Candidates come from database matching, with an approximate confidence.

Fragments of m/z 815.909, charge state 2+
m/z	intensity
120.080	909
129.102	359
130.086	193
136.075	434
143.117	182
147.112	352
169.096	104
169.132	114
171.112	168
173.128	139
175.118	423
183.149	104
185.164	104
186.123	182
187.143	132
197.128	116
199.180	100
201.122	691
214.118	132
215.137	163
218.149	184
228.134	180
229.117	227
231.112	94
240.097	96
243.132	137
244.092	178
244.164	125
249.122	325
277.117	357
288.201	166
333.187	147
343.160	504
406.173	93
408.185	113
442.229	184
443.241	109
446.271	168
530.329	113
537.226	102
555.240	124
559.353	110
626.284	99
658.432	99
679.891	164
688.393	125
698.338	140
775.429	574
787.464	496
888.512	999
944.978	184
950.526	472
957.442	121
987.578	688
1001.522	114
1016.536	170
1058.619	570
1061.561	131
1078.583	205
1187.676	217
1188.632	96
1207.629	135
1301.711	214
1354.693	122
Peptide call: EFFEQYGTVLELR
Conf.: very high, 99%
Chemical formula: C76H111N17O23 | Theoretical neutral mass: 1629.8039 Da | Backbone bonds with an ion: 8 of 12 | Source protein: Ras GTPase-activating protein-binding protein 1 isoform X1 (g3bp1, A0A8M2BKD5) | Taxon: Danio rerio | Precursor neutral mass: 1629.803 Da | Residues whose order the peaks leave open: E1-F2, G7-V9, L10-E11
Fragment matches: 120.080 -> F immonium | 136.075 -> Y immonium | 175.118 -> y1 | 249.122 -> a2 | 277.117 -> b2 | 288.201 -> y2 | 406.173 -> b3-H2O | 530.329 -> y4 | 787.464 -> y7 | 950.526 -> y8 | 1061.561 -> y9-NH3 | 1078.583 -> y9 | 1207.629 -> y10 | 1354.693 -> y11
Probable co-eluting peptide: GLGTNEAVLSEILGTR (2+, m/z 815.45): 171.112 -> b2 | 228.134 -> b3 | 333.187 -> y3 | 446.271 -> y4 | 559.353 -> y5 | 688.393 -> y6 | 775.429 -> y7 | 888.512 -> y8 | 987.578 -> y9 | 1058.619 -> y10

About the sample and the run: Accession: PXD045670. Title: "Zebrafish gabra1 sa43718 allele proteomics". Organism: Danio rerio. Experimental condition: material: whole brain homogenate. Peptides were produced with trypsin as the protease. Acquisition was done on Q Exactive.